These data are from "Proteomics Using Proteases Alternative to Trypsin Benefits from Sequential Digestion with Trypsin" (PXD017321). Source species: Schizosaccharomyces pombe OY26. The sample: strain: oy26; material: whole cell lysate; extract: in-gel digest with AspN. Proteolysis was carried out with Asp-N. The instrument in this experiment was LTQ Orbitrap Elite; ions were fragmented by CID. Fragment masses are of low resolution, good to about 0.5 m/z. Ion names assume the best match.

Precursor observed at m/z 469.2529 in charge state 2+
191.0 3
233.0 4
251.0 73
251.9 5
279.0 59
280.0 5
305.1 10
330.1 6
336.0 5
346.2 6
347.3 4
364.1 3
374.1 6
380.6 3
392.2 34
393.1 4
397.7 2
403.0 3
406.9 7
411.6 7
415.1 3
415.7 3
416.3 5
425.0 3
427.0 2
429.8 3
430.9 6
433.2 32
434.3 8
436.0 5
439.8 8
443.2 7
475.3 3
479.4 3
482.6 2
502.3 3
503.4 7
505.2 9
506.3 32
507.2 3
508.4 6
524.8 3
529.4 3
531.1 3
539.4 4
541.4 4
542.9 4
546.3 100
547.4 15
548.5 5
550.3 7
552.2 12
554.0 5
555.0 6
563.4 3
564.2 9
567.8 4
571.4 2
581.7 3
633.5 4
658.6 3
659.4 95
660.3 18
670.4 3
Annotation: {"a2": 251.0, "b2": 279.0, "y3": 305.1, "b3-H2O": 374.1, "b3": 392.2, "b3 isotope": 393.1, "y4": 433.2, "y4 isotope": 434.3, "b4": 505.2, "y5": 546.3, "y5 isotope": 547.4, "y6": 659.4, "y6 isotope": 660.3}
Matches:
1. DYIIQSAK, probability 0.99
Elemental formula: C42H68N10O14
Calculated mass: 936.4916 Da
Precursor mass error: -0.4 ppm
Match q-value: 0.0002
Taxon: Schizosaccharomyces pombe